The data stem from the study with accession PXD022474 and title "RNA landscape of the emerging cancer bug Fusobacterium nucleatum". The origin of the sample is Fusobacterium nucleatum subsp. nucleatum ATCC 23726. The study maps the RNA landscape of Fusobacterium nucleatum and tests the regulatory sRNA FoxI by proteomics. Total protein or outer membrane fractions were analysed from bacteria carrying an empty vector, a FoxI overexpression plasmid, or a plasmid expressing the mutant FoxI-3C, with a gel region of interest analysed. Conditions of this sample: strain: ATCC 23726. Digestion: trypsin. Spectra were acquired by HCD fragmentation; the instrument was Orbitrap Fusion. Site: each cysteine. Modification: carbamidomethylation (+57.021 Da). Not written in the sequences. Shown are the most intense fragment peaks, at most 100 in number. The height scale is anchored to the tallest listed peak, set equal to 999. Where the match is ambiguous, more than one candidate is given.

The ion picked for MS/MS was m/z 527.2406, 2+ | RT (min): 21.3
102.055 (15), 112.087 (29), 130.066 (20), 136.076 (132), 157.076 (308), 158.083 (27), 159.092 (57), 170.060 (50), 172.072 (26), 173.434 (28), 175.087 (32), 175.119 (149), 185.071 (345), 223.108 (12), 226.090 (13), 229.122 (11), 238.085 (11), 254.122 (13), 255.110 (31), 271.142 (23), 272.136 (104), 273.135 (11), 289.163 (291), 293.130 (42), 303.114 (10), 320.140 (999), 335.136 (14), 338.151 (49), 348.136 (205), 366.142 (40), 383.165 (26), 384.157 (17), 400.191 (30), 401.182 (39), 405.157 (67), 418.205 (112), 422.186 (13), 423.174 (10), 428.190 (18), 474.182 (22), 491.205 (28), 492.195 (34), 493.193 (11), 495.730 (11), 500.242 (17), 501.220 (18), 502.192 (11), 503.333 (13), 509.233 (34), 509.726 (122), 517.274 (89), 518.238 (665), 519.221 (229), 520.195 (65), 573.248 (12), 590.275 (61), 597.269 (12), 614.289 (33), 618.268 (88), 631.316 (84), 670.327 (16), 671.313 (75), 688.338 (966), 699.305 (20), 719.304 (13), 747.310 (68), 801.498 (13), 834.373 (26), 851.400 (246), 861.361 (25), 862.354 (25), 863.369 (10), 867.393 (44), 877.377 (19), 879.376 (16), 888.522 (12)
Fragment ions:
- 175.12: y1
- 289.16: y2
- 418.21: y3
- 517.27: y4
- 631.32: y5
- 688.34: y6
- 851.40: y7
- 366.14: b2
- 272.14: y2-NH3
- 400.19: y3-H2O
- 401.18: y3-NH3
- 500.24: y4-NH3
- 614.29: y5-NH3
- 670.33: y6-H2O
- 671.31: y6-NH3
- 834.37: y7-NH3
- 348.14: b2-H2O
- 405.16: b3-H2O
- 618.27: b5-H2O
- 747.31: b6-H2O
- 861.36: b7-H2O
- 175.09: a1
- 338.15: a2
- 518.24: p-H2O²⁺
- 172.07: GN internal
- 271.14: GNV internal
- 335.14: YGN internal
- 102.06: Imm-E
- 112.09: Imm-R-NH3
- 136.08: Imm-Y
- 159.09: Imm-W
First choice: W[Oxidation]YGNVENR
Estimated confidence: more likely than not, 75%